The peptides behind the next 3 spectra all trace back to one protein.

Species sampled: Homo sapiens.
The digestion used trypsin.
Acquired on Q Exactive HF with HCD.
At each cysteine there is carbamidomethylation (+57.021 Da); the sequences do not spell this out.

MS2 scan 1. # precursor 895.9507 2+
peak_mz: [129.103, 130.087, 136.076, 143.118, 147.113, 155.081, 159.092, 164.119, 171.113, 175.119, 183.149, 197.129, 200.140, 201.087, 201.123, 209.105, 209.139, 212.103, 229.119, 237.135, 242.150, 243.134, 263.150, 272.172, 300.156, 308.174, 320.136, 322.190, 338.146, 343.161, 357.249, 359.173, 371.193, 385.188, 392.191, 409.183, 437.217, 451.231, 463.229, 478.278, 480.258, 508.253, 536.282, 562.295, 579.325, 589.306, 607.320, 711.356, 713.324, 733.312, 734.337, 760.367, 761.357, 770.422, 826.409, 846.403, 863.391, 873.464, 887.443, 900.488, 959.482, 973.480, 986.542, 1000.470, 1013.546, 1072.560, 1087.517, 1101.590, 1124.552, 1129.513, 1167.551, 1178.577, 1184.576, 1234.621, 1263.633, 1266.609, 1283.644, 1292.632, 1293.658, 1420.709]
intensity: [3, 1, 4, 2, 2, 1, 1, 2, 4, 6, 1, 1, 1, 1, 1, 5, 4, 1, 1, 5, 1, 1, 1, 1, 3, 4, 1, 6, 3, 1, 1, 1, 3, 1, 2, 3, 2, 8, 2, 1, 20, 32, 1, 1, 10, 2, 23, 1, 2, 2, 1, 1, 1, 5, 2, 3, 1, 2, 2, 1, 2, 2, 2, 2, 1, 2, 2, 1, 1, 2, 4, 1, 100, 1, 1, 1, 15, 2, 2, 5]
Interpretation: VAEAHVPNFIFDEFR
Confidence: 99%
Assignments:
m/z 143.118: a_2
m/z 171.113: b_2
m/z 175.119: y_1
m/z 197.129: int. VP
m/z 201.087: int. AE
m/z 209.105: int. AH
m/z 209.139: int. HV-CO
m/z 212.103: int. PN
m/z 237.135: int. HV
m/z 300.156: b_3
m/z 308.174: int. AHV
m/z 320.136: int. EAH-H2O
m/z 322.190: y_2
m/z 338.146: int. EAH
m/z 359.173: int. PNF
m/z 371.193: b_4
m/z 409.183: int. AEAH
m/z 437.217: int. EAHV
m/z 451.231: y_3
m/z 480.258: a_5
m/z 508.253: b_5
m/z 579.325: a_6
m/z 589.306: b_6-H2O
m/z 607.320: b_6
m/z 713.324: y_5
m/z 826.409: y_6
m/z 973.480: y_7
m/z 1087.517: y_8
m/z 1167.551: y_9-NH3
m/z 1184.576: y_9
m/z 1266.609: y_10-NH3
m/z 1283.644: y_10
m/z 1420.709: y_11

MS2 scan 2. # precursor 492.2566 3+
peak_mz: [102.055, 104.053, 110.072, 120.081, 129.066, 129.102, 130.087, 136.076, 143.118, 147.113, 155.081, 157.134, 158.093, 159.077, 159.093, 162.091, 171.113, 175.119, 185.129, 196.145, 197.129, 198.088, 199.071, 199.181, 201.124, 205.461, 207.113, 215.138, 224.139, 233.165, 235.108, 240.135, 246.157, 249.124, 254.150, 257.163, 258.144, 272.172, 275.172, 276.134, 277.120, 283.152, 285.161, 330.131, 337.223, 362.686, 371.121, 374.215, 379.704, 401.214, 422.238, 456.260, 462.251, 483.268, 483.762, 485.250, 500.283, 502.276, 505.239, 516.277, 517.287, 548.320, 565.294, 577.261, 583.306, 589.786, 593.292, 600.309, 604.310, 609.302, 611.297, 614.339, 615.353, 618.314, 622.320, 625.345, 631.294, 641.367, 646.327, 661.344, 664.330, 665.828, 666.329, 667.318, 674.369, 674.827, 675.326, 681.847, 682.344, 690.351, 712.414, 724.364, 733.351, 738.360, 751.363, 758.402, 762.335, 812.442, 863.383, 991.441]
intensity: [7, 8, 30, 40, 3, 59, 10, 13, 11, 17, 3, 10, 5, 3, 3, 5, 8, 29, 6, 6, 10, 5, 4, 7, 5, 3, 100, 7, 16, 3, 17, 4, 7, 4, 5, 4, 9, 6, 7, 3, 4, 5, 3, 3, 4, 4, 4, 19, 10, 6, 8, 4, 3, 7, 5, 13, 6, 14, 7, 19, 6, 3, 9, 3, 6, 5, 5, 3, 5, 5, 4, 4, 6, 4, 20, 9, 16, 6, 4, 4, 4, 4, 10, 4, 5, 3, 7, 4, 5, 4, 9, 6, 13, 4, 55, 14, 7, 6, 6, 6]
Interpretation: LKELGATMDGFHR
Confidence: 99%
Assignments:
m/z 102.055: E immonium
m/z 104.053: M immonium
m/z 110.072: H immonium
m/z 120.081: F immonium
m/z 158.093: y_1-NH3
m/z 175.119: y_1
m/z 631.294: y_5
m/z 762.335: y_6
m/z 863.383: y_7
m/z 991.441: y_9

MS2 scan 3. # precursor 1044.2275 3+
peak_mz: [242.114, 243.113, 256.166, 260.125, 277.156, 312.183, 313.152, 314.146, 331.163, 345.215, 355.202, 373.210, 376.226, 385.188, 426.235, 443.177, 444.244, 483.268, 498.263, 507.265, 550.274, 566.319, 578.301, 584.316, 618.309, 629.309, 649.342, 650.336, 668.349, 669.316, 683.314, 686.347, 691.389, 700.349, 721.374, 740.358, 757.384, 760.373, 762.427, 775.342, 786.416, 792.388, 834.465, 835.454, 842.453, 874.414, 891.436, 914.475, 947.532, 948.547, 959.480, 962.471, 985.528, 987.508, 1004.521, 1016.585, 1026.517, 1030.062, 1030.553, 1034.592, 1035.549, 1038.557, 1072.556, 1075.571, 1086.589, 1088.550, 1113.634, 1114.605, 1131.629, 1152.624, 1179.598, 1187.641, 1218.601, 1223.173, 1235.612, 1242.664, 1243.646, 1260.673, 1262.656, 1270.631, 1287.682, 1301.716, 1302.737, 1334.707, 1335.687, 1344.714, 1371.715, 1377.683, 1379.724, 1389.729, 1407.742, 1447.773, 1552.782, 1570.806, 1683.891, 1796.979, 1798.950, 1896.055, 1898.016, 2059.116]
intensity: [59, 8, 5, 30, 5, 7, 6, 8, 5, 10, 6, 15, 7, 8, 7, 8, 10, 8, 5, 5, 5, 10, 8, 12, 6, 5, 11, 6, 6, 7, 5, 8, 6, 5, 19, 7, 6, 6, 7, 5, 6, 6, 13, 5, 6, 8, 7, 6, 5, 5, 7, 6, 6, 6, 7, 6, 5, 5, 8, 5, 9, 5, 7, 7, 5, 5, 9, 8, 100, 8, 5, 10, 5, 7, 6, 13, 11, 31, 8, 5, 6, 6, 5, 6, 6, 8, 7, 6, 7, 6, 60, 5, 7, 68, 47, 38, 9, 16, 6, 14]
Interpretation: STALANQAAMLYVILYFEPSILHTHQAK
Confidence: 99%
Assignments:
m/z 242.114: b_3-H2O
m/z 256.166: int. ALA
m/z 260.125: b_3
m/z 277.156: int. LY
m/z 314.146: int. ANQ
m/z 345.215: a_4
m/z 355.202: b_4-H2O
m/z 373.210: b_4
m/z 376.226: int. LYV
m/z 426.235: b_5-H2O
m/z 444.244: b_5
m/z 483.268: y_4
m/z 507.265: int. MLYV
m/z 566.319: y_10++
m/z 584.316: y_5
m/z 668.349: b_7-H2O
m/z 669.316: b_7-NH3
m/z 686.347: b_7
m/z 721.374: y_6
m/z 740.358: b_8-NH3
m/z 757.384: b_8
m/z 834.465: y_7
m/z 842.453: y_14++
m/z 947.532: y_8
m/z 959.480: b_10
m/z 1030.062: y_17++
m/z 1034.592: y_9
m/z 1038.557: p-NH3+++
m/z 1072.556: b_11
m/z 1086.589: y_18++
m/z 1113.634: y_10-H2O
m/z 1114.605: y_10-NH3
m/z 1131.629: y_10
m/z 1187.641: y_20++
m/z 1218.601: b_12-NH3
m/z 1223.173: y_21++
m/z 1235.612: b_12
m/z 1242.664: y_11-H2O
m/z 1243.646: y_11-NH3
m/z 1260.673: y_11
m/z 1335.687: y_23-NH3++
m/z 1379.724: y_24++
m/z 1389.729: y_12-H2O
m/z 1407.742: y_12
m/z 1447.773: b_14
m/z 1552.782: y_13-H2O
m/z 1570.806: y_13
m/z 1683.891: y_14
m/z 1796.979: y_15
m/z 1896.055: y_16
m/z 2059.116: y_17

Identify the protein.
WASH complex subunit 5 (WASHC5, Q12768).

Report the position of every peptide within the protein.
STALANQAAMLYVILYFEPSILHTHQAK (248-275), LKELGATMDGFHR (741-753), VAEAHVPNFIFDEFR (1142-1156).

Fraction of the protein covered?
Out of 1159 residues, 56; that is 5%.